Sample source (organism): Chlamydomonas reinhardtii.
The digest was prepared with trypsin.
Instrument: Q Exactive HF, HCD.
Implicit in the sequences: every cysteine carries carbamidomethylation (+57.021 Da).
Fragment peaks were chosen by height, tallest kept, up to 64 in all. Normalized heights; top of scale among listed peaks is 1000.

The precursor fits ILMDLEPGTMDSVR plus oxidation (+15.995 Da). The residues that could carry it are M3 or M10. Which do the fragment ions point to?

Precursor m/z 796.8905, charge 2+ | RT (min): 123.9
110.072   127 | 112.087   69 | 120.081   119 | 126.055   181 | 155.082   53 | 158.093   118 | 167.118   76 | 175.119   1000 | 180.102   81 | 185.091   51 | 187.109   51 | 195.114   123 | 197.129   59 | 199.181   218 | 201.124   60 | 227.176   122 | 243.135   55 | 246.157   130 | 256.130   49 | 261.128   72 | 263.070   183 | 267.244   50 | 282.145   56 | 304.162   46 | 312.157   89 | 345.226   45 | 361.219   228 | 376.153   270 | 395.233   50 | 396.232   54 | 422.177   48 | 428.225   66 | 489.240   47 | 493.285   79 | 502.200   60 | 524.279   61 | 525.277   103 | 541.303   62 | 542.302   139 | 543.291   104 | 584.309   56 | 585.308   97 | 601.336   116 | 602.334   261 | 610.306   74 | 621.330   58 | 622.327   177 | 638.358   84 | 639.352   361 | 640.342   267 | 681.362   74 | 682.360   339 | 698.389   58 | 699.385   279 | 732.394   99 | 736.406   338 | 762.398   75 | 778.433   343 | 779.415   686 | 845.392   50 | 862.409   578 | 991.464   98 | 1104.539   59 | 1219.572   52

The location is M3: ILM(ox)DLEPGTMDSVR. Take y8 at 862.409, y9 at 991.464 and y10 at 1104.539: this evidence fits M3 and not M10.

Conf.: 99%
Ion assignments: imm(R-NH3) at 112.087 | y1-NH3 at 158.093 | y1 at 175.119 | a2 at 199.181 | b2 at 227.176 | PGT internal at 256.130 | y3 at 361.219 | LM(ox)D internal at 376.153 | b4 at 489.240 | PGTMD internal at 502.200 | b5-H2O at 584.309 | y8-NH3 at 845.392 | y8 at 862.409 | y9 at 991.464 | y10 at 1104.539 | y11 at 1219.572